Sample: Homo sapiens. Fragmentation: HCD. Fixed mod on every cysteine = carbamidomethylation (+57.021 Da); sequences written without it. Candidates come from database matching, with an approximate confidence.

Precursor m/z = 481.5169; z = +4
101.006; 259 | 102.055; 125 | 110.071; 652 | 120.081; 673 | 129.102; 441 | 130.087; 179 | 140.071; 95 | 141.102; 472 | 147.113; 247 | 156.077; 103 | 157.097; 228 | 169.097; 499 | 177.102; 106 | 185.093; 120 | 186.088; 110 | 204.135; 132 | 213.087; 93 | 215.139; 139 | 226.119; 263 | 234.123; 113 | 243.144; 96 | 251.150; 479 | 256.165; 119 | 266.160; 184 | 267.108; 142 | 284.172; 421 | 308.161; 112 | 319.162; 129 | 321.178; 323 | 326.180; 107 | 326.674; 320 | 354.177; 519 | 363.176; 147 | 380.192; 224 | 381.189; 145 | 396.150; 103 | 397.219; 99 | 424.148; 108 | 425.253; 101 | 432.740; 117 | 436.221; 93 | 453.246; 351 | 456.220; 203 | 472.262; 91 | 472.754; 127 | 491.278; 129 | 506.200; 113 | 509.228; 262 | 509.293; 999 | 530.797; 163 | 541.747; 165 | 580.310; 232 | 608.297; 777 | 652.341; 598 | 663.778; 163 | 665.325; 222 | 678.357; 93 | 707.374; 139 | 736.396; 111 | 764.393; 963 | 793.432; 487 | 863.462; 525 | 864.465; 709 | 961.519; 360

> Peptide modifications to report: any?
No modification to report.

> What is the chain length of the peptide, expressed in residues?
It has 18 residues.

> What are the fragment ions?
| m/z | ion |
|---|---|
| 147.113 | y1 |
| 284.172 | y2 |
| 793.432 | y7 |
| 397.219 | y7^2 |
| 864.465 | y8 |
| 432.740 | y8^2 |
| 961.519 | y9 |
| 321.178 | y9^3 |
| 530.797 | y10^2 |
| 453.246 | y17^4 |
| 251.150 | b2 |
| 380.192 | b3 |
| 608.297 | b5 |
| 707.374 | b6 |
| 764.393 | b7 |
| 863.462 | b8 |
| 129.102 | y1-H2O |
| 130.087 | y1-NH3 |
| 266.160 | y2-H2O |
| 472.754 | y9-NH3^2 |
| 580.310 | a5 |
| 736.396 | a7 |
| 141.102 | PA-CO internal |
| 157.097 | VG internal |
| 169.097 | PA internal |
| 186.088 | GQ internal |
| 226.119 | PQ internal |
| 256.165 | VVG internal |
| 267.108 | HE internal |
| 354.177 | PAGQ internal |
| 363.176 | PQH internal |
| 396.150 | HEE internal |
| 102.055 | immonium E |
| 110.071 | immonium H |

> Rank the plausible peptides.
  LHEEVVGVVPAGQVPQHK (near certain, 99%)